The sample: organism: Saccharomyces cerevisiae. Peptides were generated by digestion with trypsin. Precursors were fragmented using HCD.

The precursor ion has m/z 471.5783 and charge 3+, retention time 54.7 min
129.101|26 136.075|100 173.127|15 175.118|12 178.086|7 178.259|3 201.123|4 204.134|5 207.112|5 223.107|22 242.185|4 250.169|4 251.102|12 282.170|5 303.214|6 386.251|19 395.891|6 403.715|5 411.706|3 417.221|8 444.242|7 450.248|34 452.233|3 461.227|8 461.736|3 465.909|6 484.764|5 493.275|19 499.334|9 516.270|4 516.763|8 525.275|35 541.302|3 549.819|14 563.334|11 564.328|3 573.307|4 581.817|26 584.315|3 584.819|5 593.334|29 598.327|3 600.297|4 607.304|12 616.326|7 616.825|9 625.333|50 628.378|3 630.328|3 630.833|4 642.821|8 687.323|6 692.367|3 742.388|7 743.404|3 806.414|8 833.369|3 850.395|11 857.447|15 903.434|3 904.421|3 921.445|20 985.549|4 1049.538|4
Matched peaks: 136.075 (Y immonium); 173.127 (SL-28 internal); 175.118 (y1); 201.123 (SL internal); 223.107 (a2); 242.185 (LK internal); 250.169 (y4-64^2); 251.102 (b2); 282.170 (y4^2); 303.214 (y2); 386.251 (y3-64); 403.715 (y6^2); 417.221 (y10^3); 444.242 (SLKD internal); 450.248 (y3); 461.227 (y7^2); 465.909 (prec-17^3); 493.275 (y8-64^2); 499.334 (y4-64); 516.270 (y8-18^2); 516.763 (y8-17^2); 525.275 (y8^2); 549.819 (y9-64^2); 563.334 (y4); 573.307 (y9-17^2); 581.817 (y9^2); 593.334 (y10-64^2); 607.304 (b5); 616.326 (y10-18^2); 616.825 (y10-17^2); 625.333 (y10^2); 628.378 (y5-64); 692.367 (y5); 806.414 (y6); 833.369 (b7-17); 850.395 (b7); 857.447 (y7-64); 903.434 (y7-18); 904.421 (y7-17); 921.445 (y7); 1049.538 (y8)
Peptide matches:
1. YSLKDNEIM[Oxidation]KR (0.99)
Mods: oxidation on M9
Elemental formula: C60H101N17O20S
Calculated mass: 1411.7130 Da
Precursor error: +0.1 ppm
Share of listed intensity explained: 83%
Precursor neutral mass: 1411.713 Da
Residues the ladder does not order: none